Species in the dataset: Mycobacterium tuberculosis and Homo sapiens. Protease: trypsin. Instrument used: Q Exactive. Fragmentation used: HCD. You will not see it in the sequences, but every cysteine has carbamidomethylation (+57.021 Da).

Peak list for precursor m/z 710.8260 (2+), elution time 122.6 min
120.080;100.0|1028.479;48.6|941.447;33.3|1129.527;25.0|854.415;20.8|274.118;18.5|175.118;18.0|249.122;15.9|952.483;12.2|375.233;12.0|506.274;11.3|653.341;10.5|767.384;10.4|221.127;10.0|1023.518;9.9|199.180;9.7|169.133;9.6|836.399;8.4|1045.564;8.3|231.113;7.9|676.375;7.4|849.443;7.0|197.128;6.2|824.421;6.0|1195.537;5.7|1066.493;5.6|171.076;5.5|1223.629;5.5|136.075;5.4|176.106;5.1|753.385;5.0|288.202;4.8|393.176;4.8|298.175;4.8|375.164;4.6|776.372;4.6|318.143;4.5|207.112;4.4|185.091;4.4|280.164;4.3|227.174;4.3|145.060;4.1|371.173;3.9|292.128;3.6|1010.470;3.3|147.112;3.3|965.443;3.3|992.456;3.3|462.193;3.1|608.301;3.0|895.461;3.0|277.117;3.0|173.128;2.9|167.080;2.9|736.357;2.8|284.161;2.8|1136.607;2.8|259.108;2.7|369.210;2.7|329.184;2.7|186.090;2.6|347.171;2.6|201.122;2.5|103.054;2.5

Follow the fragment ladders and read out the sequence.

Since the precursor at m/z 710.8260 has charge 2+, its neutral mass is 1419.637 Da.

y ions: C-terminus first, starting mass water plus a proton (19.018):
y1 175.118: +156.100 = R
y2 288.202: +113.084 = L/I
y3 375.233: +87.031 = S
y4 506.274: +131.041 = M
y5 653.341: +147.067 = F
y6 767.384: +114.043 = N
y7 854.415: +87.031 = S
y8 941.447: +87.032 = S
y9 1028.479: +87.032 = S
y10 1129.527: +101.048 = T
What is left from the last y ion to MH+: 291.12 = a mass that would fit Q + Y

b series, read from the N-terminus, beginning at a proton (1.007):
b2 145.060: +144.053 = a mass that would fit G + S
b3 292.128: +147.068 = F
b4 393.176: +101.048 = T

Together the steps give <gap 144.053>FTSSSNFMSLR, with each open stretch written as its mass. Each L may be isoleucine.

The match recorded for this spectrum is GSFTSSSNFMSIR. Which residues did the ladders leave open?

Gap 144.053 -> GS (144.053)
The whole peptide comes to 1419.645 Da, against 1419.637 measured.

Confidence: very strong
Fragment annotation:
mz,ion
175.118,y1+ +R
288.202,y2+ +I
375.233,y3+ +S
506.274,y4+ +M
653.341,y5+ +F
767.384,y6+ +N
854.415,y7+ +S
941.447,y8+ +S
1028.479,y9+ +S
1129.527,y10+ +T
145.060,b2+ +GS
292.128,b3+ +F
393.176,b4+ +T
836.399,y7-H2O+
1010.470,y9-H2O+
274.118,b3-H2O+
375.164,b4-H2O+
462.193,b5-H2O+
173.128,int(SI-CO)
201.122,int(SI)
221.127,int(FT-CO)
231.113,int(FT-H2O)
249.122,int(FT)
120.080,F immonium